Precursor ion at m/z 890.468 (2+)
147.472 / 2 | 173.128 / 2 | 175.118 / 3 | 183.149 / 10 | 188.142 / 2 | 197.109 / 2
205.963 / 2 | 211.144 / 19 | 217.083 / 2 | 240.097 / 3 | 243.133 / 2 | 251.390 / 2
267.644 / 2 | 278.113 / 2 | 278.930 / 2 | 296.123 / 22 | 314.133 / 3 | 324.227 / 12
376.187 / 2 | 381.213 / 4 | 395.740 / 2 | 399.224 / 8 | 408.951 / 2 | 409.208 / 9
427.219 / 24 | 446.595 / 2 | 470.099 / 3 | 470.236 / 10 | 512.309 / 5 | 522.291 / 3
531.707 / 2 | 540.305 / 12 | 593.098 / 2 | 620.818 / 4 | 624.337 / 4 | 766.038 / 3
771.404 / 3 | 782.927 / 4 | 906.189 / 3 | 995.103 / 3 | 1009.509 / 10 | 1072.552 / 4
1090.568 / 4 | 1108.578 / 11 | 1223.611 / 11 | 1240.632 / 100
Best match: ESPLLPAAAELAFHTVN (prob. 90%)
Mods: none
From protein: DnaJ heat shock protein family (Hsp40) member C13 (Dnajc13, D4AFX7)
Protein's organism: Mus musculus
Residues the ladder does not order: E1-S2, P6-A7, A8-F13, H14-N17
Fragment matches: internal-PL-CO at 183.149 | internal-PL at 211.144 | b2 at 217.083 | internal-EL at 243.133 | b3-H2O at 296.123 | b3 at 314.133 | internal-PLL at 324.227 | a4 at 399.224 | b4-H2O at 409.208 | b4 at 427.219 | y4 at 470.236 | a5 at 512.309 | b5-H2O at 522.291 | b5 at 540.305 | y12 2+ at 620.818 | y10 at 1072.552 | y12-NH3 at 1223.611 | y12 at 1240.632

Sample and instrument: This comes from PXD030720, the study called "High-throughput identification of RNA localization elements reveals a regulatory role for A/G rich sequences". Organism(s): Mus musculus. Sample conditions: material: RNA pull-down eluate from differentiated neuronal cell lysate; extract: desthiobiotinylated RNA affinity purification. The protease here was trypsin. Instrument used: Q Exactive HF. Processing: isotope clusters collapsed and converted to charge 1; other peaks left as measured.